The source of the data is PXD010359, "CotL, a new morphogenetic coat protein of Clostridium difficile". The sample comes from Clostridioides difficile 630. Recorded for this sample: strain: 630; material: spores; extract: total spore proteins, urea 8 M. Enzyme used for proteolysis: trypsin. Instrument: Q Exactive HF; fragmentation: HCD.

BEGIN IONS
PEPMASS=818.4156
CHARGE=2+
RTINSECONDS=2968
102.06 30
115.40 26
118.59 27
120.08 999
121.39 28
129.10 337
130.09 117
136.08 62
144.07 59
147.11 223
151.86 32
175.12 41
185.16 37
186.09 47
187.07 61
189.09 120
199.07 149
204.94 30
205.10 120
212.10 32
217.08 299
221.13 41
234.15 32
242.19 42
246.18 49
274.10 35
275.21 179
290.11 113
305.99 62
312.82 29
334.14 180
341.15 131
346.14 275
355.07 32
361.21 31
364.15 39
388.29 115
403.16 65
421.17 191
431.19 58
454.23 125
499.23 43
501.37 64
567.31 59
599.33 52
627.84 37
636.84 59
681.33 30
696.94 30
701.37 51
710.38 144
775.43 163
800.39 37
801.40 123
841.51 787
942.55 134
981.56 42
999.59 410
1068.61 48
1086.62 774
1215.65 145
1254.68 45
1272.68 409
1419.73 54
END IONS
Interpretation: DTFGESGTPNELLKK
Est. probability: 0.99
Also possible: none in contention
Monoisotopic mass: 1634.8152 Da; Error: +0.9 ppm; Intensity explained: 84%; Bond coverage: 11 of 14; Source protein: Transketolase, pyridine binding subunit (tkt2, Q180V8); Residues the ladder does not order: D1-T2, P9-E11
Matched peaks:
102.06: imm. E
120.08: imm. F
129.10: y1-H2O
130.09: y1-NH3
147.11: y1
187.07: int(GE)
189.09: a2
199.07: b2-H2O
205.10: int(FG)
212.10: int(PN)
217.08: b2
242.19: int(LK)
274.10: int(GES)
275.21: y2
334.14: int(FGE)
341.15: int(PNE)
346.14: b3-H2O
364.15: b3
388.29: y3
403.16: b4-H2O
421.17: b4
454.23: int(PNEL)
501.37: y4
599.33: y11-H2O^2
627.84: y12-H2O^2
636.84: y12^2
701.37: y13-H2O^2
710.38: y13^2
841.51: y7
942.55: y8
981.56: y9-H2O
999.59: y9
1068.61: y10-H2O
1086.62: y10
1215.65: y11
1254.68: y12-H2O
1272.68: y12
1419.73: y13